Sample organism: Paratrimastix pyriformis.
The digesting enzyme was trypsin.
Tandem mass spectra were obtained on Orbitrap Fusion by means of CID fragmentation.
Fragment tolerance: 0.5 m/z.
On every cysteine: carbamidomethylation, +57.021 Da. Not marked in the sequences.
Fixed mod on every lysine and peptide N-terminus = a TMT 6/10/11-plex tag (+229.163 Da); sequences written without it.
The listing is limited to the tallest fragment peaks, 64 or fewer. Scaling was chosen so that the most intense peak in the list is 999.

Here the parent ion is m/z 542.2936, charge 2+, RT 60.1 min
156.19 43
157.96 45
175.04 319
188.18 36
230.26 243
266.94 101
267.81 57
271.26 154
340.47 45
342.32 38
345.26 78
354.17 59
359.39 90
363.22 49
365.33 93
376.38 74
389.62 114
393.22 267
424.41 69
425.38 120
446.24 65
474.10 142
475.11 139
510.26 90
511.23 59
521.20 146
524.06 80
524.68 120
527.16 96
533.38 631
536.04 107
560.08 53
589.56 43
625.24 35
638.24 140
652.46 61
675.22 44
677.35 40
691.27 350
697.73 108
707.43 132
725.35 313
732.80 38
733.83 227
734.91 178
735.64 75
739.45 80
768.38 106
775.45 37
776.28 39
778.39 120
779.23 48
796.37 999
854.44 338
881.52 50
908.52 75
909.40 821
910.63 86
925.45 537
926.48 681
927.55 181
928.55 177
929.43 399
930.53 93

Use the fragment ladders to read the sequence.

A precursor at m/z 542.2936 with charge 2+ means a neutral mass of 1082.573 Da.

y fragments, read from the C-terminus, starting with one water and one proton (19.018):
y1 175.04: +156.02 = R
y? 446.24: +271.20 = a mass that would fit D + R
y? 691.27: +245.03 = a mass that would fit M + N
From the last y ion to the intact peptide (MH+): 392.31 = Y with the terminal +229.16

With a proton (1.007) as the starting point, the b ladder from the N-terminus reads:
b1 393.22: +392.21 = Y with the terminal +229.16
b3 638.24: +245.02 = a mass that would fit M + N
b4 725.35: +87.11 = S
b5 796.37: +71.02 = A
b6 909.40: +113.03 = L/I
Mass difference, last b ion to MH+ minus H2O: 156.17 = R

That gives Y<245.02>SALR; these steps do not settle the rest. L stands for leucine or isoleucine, which have the same mass.

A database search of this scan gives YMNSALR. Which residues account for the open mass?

The gap of 245.02 is MN, calculated 245.083.
Its calculated mass is 1082.575 Da, and the precursor gives 1082.573.

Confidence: almost certain, 99%
Peak labels:
  157.96 y1-NH3
  175.04 y1
  365.33 a1
  393.22 b1
  446.24 y4
  533.38 precursor-H2O²⁺
  638.24 b3
  691.27 y6
  725.35 b4
  768.38 a5
  778.39 b5-H2O
  796.37 b5
  881.52 a6
  909.40 b6